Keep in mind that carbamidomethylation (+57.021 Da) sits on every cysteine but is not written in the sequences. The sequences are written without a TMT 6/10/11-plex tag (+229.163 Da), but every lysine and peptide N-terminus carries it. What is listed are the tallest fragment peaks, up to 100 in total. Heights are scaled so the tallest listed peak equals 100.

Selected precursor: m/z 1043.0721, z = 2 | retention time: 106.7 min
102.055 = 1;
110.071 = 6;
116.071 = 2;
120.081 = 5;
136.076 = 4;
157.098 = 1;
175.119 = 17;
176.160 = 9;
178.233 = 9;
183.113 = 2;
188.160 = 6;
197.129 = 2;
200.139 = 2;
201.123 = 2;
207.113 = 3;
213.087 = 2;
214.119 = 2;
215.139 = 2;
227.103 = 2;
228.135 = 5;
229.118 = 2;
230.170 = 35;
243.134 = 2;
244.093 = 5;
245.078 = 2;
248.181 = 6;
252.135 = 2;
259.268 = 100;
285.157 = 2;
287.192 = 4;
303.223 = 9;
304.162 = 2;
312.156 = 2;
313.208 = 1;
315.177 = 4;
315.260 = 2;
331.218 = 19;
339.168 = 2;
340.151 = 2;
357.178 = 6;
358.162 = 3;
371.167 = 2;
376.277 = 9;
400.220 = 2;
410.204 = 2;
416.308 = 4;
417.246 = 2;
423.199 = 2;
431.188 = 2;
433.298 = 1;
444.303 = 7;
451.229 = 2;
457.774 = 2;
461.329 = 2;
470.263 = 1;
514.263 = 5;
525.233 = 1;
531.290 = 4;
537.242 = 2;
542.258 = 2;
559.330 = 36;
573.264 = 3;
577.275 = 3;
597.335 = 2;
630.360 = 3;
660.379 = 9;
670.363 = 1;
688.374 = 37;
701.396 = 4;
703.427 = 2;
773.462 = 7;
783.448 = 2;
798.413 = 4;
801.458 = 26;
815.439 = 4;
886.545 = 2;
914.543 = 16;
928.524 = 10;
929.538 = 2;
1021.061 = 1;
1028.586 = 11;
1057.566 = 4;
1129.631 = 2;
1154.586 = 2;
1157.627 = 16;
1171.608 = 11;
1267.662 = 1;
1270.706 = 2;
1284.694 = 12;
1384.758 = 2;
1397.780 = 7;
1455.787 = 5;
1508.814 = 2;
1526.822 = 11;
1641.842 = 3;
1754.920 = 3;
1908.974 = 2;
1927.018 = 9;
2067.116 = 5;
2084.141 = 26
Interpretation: TLDEIINELNAVNLER - 99%
Chemical formula: C87[13C]4H154N23[15N]O31
Share of listed intensity explained: 61%
Protein: Uncharacterized zinc protease YmxG (ymxG, Q04805)
Location: 368-383
Species: Bacillus subtilis
Annotation:
  175.119 y1
  304.162 y2
  417.246 y3
  531.290 y4
  630.360 y5
  701.396 y6
  815.439 y7
  928.524 y8
  1057.566 y9
  1171.608 y10
  1284.694 y11
  1397.780 y12
  1526.822 y13
  1641.842 y14
  1754.920 y15
  331.218 b1
  444.303 b2
  559.330 b3
  688.374 b4
  801.458 b5
  914.543 b6
  1028.586 b7
  1157.627 b8
  1270.706 b9
  1384.758 b10
  1455.787 b11
  400.220 y3-NH3
  514.263 y4-NH3
  798.413 y7-NH3
  1154.586 y10-NH3
  1267.662 y11-NH3
  1508.814 y13-H2O
  670.363 b4-H2O
  783.448 b5-H2O
  303.223 a1
  416.308 a2
  660.379 a4
  773.462 a5
  886.545 a6
  1129.631 a8
  200.139 int(IN-CO)
  201.123 int(LD-CO)
  214.119 int(VN)
  215.139 int(EI-CO)
  228.135 int(IN)
  229.118 int(LD)
  243.134 int(EI)
  244.093 int(NE)
  245.078 int(DE)
  285.157 int(NAV)
  339.168 int(INE-H2O)
  340.151 int(LDE-H2O)
  357.178 int(INE)
  358.162 int(LDE)
  470.263 int(EIIN)
  102.055 imm(E)
  230.170 cleaved tag

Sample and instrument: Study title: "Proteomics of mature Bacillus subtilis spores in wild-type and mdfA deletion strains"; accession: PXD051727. The biological material was derived from Bacillus subtilis PY79. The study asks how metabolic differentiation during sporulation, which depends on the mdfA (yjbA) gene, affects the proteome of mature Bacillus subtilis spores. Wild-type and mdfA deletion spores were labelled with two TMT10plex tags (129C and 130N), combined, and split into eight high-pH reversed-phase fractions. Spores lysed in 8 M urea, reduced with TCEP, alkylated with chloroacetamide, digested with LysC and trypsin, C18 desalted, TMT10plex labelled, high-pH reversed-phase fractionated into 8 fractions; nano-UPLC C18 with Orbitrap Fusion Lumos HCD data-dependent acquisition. Sample conditions: strain: PY79; material: mature spores; extract: high pH reversed-phase peptide fraction; fraction: 4. Proteolysis was carried out with trypsin.